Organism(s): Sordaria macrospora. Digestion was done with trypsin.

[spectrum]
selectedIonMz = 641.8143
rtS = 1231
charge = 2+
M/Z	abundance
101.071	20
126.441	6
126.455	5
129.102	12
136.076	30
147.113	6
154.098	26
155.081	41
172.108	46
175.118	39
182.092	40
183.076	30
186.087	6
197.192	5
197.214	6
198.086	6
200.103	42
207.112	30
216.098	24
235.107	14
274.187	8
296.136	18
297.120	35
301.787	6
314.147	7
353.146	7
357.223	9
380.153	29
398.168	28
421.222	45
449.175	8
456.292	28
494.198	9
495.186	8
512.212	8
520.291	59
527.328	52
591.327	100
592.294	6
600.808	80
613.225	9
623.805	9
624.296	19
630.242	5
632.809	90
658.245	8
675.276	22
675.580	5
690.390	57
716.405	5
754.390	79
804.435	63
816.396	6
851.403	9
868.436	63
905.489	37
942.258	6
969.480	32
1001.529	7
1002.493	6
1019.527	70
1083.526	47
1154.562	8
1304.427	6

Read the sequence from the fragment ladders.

Precursor: m/z 641.8143; charge: 2+; neutral mass: 1281.614 Da.

y fragments, read from the C-terminus, starting with one water and one proton (19.018):
y1 175.118: +156.100 = R
y2 274.187: +99.069 = V
y3 421.222: +147.035 = M(+15.99)
y4 520.291: +99.069 = V
y5 591.327: +71.036 = A
y6 754.390: +163.063 = Y
y7 868.436: +114.046 = N
y8 969.480: +101.044 = T
y9 1083.526: +114.046 = N
y10 1154.562: +71.036 = A
From the last y ion up to MH+: 128.06 = Q

The b-ion series, read from the N-terminus, with a start of 1.007 (one proton):
b2 200.103: +199.096 = possibly A + Q (order not shown)
b3 314.147: +114.044 = N

Peptide matched to the spectrum: QANTNYAVM(+15.99)VR, computed mass 1281.614 Da.

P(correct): 0.99
Interpreted peaks: {"175.12": "y1", "274.19": "y2", "421.22": "y3", "520.29": "y4", "591.33": "y5", "754.39": "y6", "868.44": "y7", "969.48": "y8", "1083.53": "y9", "1154.56": "y10", "200.10": "b2", "314.15": "b3", "357.22": "y3-CH4SO", "456.29": "y4-CH4SO", "527.33": "y5-CH4SO", "690.39": "y6-CH4SO", "804.44": "y7-CH4SO", "851.40": "y7-NH3", "905.49": "y8-CH4SO", "1019.53": "y9-CH4SO", "182.09": "b2-H2O", "183.08": "b2-NH3", "296.14": "b3-H2O", "297.12": "b3-NH3", "398.17": "b4-NH3", "512.21": "b5-NH3", "675.28": "b6-NH3", "101.07": "a1", "172.11": "a2", "632.81": "precursor-H2O 2+", "186.09": "internal AN", "198.09": "internal NT-H2O", "207.11": "internal YA-CO", "216.10": "internal NT", "235.11": "internal YA", "136.08": "immonium Y"}